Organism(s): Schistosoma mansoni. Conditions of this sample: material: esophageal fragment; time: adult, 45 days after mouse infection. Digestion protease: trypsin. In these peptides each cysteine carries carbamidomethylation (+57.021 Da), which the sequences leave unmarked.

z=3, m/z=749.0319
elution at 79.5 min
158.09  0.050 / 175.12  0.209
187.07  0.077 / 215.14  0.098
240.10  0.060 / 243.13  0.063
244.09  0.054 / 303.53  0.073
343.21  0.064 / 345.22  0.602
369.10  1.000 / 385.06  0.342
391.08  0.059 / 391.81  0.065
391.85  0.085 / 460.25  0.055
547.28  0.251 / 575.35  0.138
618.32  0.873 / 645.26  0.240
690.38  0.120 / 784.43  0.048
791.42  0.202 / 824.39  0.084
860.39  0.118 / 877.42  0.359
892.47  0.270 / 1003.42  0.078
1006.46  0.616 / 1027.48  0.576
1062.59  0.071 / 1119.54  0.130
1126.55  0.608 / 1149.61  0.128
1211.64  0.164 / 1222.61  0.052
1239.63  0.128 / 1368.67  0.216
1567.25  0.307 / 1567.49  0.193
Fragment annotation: y1 +R = 175.12; y3 +GL = 345.22; y4 +D = 460.25; y5 +S = 547.28; y6 +A = 618.32; y8 +QM = 877.42; y9 +E = 1006.46; y10 +I = 1119.54; b2 +AD = 187.07; b9 = 1027.48; b10 +V = 1126.55; b11 +I = 1239.63; b12 +E = 1368.67; y1-NH3 = 158.09; y8-NH3 = 860.39; b11-NH3 = 1222.61; a11 = 1211.64; internal IE-CO = 215.14; internal IE = 243.13; internal DQ = 244.09
Best match: ADQDNLVRDVIEQMASDGLR
Confidence: 99%
Modifications: none; Formula: C91H153N29O35S; Monoisotopic mass: 2244.0805 Da; Share of listed intensity explained: 59%; Cleavages seen: 10 of 19; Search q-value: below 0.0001; Residues the ladder does not order: A1-D2, Q3-D9, Q13-M14, G18-L19